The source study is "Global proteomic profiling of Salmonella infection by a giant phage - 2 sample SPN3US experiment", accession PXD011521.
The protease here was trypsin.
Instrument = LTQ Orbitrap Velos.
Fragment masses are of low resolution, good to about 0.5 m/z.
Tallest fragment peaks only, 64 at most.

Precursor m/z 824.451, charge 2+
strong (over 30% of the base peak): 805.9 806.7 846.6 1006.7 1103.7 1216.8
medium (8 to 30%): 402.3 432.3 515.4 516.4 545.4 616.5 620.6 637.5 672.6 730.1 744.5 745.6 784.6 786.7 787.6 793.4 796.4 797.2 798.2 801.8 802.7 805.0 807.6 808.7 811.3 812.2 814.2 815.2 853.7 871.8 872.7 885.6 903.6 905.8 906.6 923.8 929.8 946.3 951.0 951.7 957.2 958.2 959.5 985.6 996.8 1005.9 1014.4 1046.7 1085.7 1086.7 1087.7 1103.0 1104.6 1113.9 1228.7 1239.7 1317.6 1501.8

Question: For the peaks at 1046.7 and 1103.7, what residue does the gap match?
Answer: The separation is 57.0, consistent with glycine (G) at residue mass 57.0.

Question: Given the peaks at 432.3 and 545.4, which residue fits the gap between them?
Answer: Spacing 113.1 -> leucine or isoleucine (L/I), residue mass 113.1.

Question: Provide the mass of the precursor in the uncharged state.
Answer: 1646.887 Da, which is the difference m/z − 1.00728 multiplied by 2.

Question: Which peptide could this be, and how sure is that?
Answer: (ac)-FNQIGSLTETLAAIK
Estimated confidence: very likely
Other possibilities: n/a

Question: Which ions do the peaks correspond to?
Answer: 402.3 is y4, 515.4 is y5, 616.5 is y6, 745.6 is y7, 846.6 is y8, 1046.7 is y10, 1103.7 is y11, 1216.8 is y12, 730.1 is y14^2, 432.3 is b3, 545.4 is b4, 903.6 is b8, 1317.6 is b12, 1501.8 is b14, 1085.7 is y11-18, 784.6 is b7-18, 885.6 is b8-18, 1228.7 is b11-18, 1104.6 is y11 13C